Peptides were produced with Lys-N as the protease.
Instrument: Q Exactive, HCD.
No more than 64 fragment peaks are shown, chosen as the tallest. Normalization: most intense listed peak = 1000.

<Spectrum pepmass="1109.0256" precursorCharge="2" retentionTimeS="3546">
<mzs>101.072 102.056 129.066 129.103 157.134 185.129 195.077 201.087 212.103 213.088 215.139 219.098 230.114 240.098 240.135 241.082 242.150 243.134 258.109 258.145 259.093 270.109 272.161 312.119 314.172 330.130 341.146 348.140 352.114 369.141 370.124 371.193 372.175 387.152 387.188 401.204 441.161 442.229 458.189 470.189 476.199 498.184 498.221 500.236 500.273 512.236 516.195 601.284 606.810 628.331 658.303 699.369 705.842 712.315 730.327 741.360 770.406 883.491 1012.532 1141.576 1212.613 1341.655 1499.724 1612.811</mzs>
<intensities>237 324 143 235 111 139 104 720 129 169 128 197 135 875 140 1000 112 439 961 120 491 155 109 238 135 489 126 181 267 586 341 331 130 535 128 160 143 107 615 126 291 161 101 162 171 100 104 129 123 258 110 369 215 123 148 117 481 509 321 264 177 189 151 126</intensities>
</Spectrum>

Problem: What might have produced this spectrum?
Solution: KEELQAALEEAESALEQEEA
Confidence: firm

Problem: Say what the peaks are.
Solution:
219.098	y2
348.140	y3
476.199	y4
258.145	b2
387.188	b3
500.273	b4
628.331	b5
699.369	b6
770.406	b7
883.491	b8
1012.532	b9
1141.576	b10
1212.613	b11
606.810	b11++
1341.655	b12
1499.724	b14
1612.811	b15
201.087	y2-H2O
330.130	y3-H2O
458.189	y4-H2O
240.135	b2-H2O
705.842	b13-H2O++
741.360	b14-H2O++
272.161	internal-SAL
314.172	internal-ALE
369.141	internal-EQE-H2O
371.193	internal-ELQ
372.175	internal-EEL
387.152	internal-EQE
401.204	internal-ESAL
442.229	internal-ELQA
500.236	internal-EELQ
516.195	internal-EQEE
101.072	imm. Q
102.056	imm. E

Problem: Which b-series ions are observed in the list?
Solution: b2, b3, b4, b5, b6, b7, b8, b9, b10, b11, b12, b14 and b15.

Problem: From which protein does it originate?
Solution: Myosin heavy chain (BOX15_Mlig030327g1, A0A267EE99), residues 1534 to 1553 (shared; other genes: 4).

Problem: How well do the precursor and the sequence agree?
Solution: Referenced to the computed m/z of 1109.0239, the error is +1.5 ppm.